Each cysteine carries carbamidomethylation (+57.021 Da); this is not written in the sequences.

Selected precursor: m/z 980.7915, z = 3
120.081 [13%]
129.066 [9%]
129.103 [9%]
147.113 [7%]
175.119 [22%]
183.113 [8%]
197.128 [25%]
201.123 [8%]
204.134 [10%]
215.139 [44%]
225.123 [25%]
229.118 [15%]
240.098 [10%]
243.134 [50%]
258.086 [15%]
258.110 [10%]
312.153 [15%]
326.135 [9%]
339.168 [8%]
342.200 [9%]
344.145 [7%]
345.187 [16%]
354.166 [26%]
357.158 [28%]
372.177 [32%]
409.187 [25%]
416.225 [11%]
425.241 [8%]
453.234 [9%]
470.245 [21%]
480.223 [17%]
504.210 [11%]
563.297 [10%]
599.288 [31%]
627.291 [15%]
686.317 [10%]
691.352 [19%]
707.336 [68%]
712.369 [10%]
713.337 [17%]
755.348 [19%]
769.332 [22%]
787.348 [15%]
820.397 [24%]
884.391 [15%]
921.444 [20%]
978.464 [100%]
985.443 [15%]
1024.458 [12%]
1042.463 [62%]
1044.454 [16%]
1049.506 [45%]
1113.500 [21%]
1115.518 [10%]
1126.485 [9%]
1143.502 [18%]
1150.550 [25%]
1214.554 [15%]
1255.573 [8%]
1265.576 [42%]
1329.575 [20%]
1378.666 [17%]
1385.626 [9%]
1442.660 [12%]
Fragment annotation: y1+ +R (175.119), y3+ +SM(ox) (409.187), y4+ +A (480.223), y5+ +F (627.291), y6+ +Q (755.348), y8+ +TE (985.443), y9+ +G (1042.463), y10+ +A (1113.500), y11+ +T (1214.554), y12+ +D (1329.575), y13+ +L (1442.660), b2+ +EI (243.134), b3+ +E (372.177), b7+ (787.348), b10+ +PCV (1143.502), b12+ +LE (1385.626), y3-CH4SO+ (345.187), y4-CH4SO+ (416.225), y5-CH4SO+ (563.297), y6-CH4SO+ (691.352), y7-CH4SO+ (820.397), y8-CH4SO+ (921.444), y9-CH4SO+ (978.464), y9-H2O+ (1024.458), y10-CH4SO+ (1049.506), y11-CH4SO+ (1150.550), y12-CH4SO+ (1265.576), y13-CH4SO+ (1378.666), b2-H2O+ (225.123), b3-H2O+ (354.166), b4-H2O+ (453.234), b7-H2O+ (769.332), a2+ (215.139), internal-AG (129.066), internal-EV-CO (201.123), internal-EV (229.118), internal-EQ-H2O (240.098), internal-EQ (258.110), internal-EVD-H2O (326.135), internal-IEV (342.200), internal-EVD (344.145), internal-PCV (357.158), internal-PCVL (470.245), internal-PCVLE (599.288), internal-PCVLEI (712.369), immonium F (120.081)
Potential peptides:
1. EIEVDNSPCVLEILDTAGTEQFASM(ox)R | 99%
Elemental formula: C123H198N32O47S2
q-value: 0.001

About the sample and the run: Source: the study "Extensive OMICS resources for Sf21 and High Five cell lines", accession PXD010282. Species listed for the study: Spodoptera frugiperda and Trichoplusia ni. The sample: strain: Sf21; material: cells; extract: tryptic peptides, high pH reversed-phase prefractionated; method: MaxQuant Andromeda peak list, HCD FTMS. Peptides were generated by digestion with trypsin. Fragment m/z values are singly charged equivalents where a charge could be assigned, and as recorded otherwise.